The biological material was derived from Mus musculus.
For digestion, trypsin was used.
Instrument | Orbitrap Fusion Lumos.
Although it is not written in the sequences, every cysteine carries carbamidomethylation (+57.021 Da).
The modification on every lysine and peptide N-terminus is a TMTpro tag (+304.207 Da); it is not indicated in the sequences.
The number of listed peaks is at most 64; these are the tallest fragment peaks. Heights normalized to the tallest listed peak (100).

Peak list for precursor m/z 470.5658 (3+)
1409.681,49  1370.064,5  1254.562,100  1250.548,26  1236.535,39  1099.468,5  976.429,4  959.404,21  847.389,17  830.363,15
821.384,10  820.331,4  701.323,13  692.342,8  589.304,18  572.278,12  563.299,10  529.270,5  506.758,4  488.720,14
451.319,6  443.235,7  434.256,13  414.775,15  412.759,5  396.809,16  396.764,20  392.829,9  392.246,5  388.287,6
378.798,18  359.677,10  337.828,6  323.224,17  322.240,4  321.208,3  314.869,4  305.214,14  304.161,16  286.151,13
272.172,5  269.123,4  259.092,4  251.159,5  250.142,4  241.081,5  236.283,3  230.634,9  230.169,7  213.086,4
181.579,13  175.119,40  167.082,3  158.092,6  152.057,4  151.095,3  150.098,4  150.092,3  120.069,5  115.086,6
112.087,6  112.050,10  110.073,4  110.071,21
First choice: EEEEERER
Certainty: secure
Chemical formula: C50[13C]7H93N15[15N]2O24
Calculated monoisotopic mass: 1408.6755 Da
Error: +0.1 ppm
Explained intensity: 43%
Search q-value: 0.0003
Protein match: Pre-mRNA-processing factor 40 homolog B (Prpf40b, Q80W14)
Order taken from the database: none
Fragment annotation:
y1 +R 175.119
y2 +E 304.161
y3²⁺ +R 230.634
y4 +E 589.304
y5²⁺ +E 359.677
y6 +E 847.389
y7 +E 976.429
y7²⁺ 488.720
b1 +E 434.256
b2 +E 563.299
b3 +E 692.342
b4 +E 821.384
y1-NH3 158.092
y2-H2O 286.151
y3-NH3 443.235
y4-NH3 572.278
y5-NH3 701.323
y6-NH3 830.363
y7-NH3 959.404
precursor 1409.681
imm R-NH3 112.087
tag ion 305.214